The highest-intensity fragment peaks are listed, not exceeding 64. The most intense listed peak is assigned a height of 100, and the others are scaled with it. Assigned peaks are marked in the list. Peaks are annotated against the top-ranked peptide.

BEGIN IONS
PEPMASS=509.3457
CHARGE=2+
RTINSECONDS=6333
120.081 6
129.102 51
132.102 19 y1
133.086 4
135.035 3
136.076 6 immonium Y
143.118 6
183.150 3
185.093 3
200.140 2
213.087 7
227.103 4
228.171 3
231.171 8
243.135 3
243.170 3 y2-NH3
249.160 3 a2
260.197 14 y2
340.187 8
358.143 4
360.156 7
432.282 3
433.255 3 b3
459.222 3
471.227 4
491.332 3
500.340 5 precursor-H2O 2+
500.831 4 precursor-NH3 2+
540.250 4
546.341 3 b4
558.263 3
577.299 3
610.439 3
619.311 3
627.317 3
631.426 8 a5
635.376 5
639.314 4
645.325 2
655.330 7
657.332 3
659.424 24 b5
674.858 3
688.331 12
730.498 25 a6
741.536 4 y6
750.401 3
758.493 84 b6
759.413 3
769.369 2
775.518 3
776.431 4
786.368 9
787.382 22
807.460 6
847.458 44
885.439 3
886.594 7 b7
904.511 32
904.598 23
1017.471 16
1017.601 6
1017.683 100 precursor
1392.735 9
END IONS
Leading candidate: YLRLLVKL (almost certain, 98%)
Molecular formula: C50H88N12O10; Precursor mass error: +2.2 ppm; Matched intensity: 45%; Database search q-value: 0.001; Protein match: Large ribosomal subunit protein eL18 (RPL18, Q07020); Residues: 24-31; Order taken from the database: Y1-L2

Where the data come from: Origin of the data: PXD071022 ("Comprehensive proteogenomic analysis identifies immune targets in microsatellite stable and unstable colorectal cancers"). Species sampled: Homo sapiens. The sample: material: primary tumor tissue (large intestine); clinical group: colorectal adenocarcinoma; extract: HLA class I peptides (W6/32 immunoprecipitation). Prep note: protease digestion skipped. Mass spectrometer used: Orbitrap Ascend.